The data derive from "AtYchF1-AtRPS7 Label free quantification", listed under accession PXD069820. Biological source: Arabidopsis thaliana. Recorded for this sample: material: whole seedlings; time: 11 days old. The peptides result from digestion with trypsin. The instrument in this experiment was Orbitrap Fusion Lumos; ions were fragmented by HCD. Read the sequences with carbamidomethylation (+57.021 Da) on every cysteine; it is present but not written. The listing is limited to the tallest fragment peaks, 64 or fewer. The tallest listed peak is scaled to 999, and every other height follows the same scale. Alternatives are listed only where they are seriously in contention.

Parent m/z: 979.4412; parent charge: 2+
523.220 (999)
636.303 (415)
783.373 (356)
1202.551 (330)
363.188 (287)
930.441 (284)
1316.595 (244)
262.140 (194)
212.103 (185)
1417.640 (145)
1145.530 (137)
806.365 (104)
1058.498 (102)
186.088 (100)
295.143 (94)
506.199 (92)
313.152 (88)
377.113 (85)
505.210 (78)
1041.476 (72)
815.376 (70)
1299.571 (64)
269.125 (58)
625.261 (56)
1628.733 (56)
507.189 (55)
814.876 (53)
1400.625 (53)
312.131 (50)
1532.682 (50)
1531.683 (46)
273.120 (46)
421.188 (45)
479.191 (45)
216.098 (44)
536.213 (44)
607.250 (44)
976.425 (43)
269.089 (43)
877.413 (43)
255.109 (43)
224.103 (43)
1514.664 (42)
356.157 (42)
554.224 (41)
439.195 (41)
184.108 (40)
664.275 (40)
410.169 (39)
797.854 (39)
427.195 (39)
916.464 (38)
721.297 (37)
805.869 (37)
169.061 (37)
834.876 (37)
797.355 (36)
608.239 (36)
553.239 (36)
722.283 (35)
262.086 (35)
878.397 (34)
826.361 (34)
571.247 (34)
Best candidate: ANSGPNTNGSQFFICTDK [very high]
Modifications: only the fixed ones | Elemental formula: C82H124N24O30S | Monoisotopic mass: 1956.8636 Da | Precursor mass error: +2.2 ppm | Share of listed intensity explained: 86% | Bond coverage: 15 of 17 | Source protein: Peptidyl-prolyl cis-trans isomerase CYP18-4 (CYP18-4, Q42406) | Location: 108-125 | Protein's organism: Arabidopsis thaliana | Precursor neutral mass: 1956.868 Da | Order not fixed by the main ion series: A1-N2, D17-K18
Assigned peaks: [(262.140, "y2"), (363.188, "y3"), (523.220, "y4"), (636.303, "y5"), (783.373, "y6"), (930.441, "y7"), (1058.498, "y8"), (1145.530, "y9"), (1202.551, "y10"), (1316.595, "y11"), (1417.640, "y12"), (1531.683, "y13"), (1628.733, "y14"), (814.876, "y14^2"), (186.088, "b2"), (273.120, "b3"), (427.195, "b5"), (505.210, "y4-18"), (1041.476, "y8-17"), (1299.571, "y11-17"), (1400.625, "y12-17"), (1514.664, "y13-17"), (805.869, "y14-18^2"), (806.365, "y14-17^2"), (834.876, "y15-17^2"), (169.061, "b2-17"), (255.109, "b3-18"), (312.131, "b4-18"), (410.169, "b5-17"), (625.261, "b7-17"), (184.108, "internal PN-28"), (212.103, "internal PN"), (216.098, "internal NT"), (262.086, "internal CT"), (269.125, "internal GPN"), (295.143, "internal FF"), (313.152, "internal PNT"), (356.157, "internal NSGP"), (377.113, "internal CTD"), (421.188, "internal FIC"), (571.247, "internal PNTNGS"), (815.376, "y14^2 13C"), (1532.682, "y13 13C")]